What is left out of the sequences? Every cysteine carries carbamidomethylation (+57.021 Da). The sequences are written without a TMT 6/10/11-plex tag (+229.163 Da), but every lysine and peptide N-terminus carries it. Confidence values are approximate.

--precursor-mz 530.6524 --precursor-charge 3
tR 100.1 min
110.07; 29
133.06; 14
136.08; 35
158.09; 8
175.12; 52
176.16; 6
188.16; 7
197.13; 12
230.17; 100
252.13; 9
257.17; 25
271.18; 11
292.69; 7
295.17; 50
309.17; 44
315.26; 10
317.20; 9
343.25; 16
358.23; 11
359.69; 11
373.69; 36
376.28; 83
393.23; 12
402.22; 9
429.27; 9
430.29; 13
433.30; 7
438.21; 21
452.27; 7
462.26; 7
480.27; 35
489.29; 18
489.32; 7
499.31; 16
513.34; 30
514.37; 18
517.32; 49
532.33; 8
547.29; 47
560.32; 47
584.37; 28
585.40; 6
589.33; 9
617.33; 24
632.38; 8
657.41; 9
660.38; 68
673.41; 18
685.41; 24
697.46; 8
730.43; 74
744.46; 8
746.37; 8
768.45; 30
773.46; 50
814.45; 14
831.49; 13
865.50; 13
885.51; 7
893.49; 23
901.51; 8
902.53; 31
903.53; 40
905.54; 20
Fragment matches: 376.28: y1 | 513.34: y2 | 257.17: y2²⁺ | 584.37: y3 | 292.69: y3²⁺ | 697.46: y4 | 317.20: b1 | 489.29: b3 | 560.32: b4 | 673.41: b5 | 730.43: b6 | 893.49: b7 | 532.33: a4 | 865.50: a7 | 110.07: Imm-H | 136.08: Imm-Y | 230.17: tag ion
Best candidate: SATALGYLAHK
Certainty: 0.99
PTMs: only the fixed ones | Elemental formula: C67[13C]8H122N16[15N]2O19 | Explained intensity: 37% | Bond coverage: 9 of 10 | Termini: one end was not made by the enzyme

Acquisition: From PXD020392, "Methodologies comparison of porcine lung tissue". Organism of origin: Sus scrofa domesticus. Sample conditions: material: lung tissue; tmt mix: control and hydrogen sulfide inhalation lung samples; fraction: fraction 4. The enzyme used for digestion was trypsin. How were the spectra acquired? On Orbitrap Fusion Lumos, using HCD.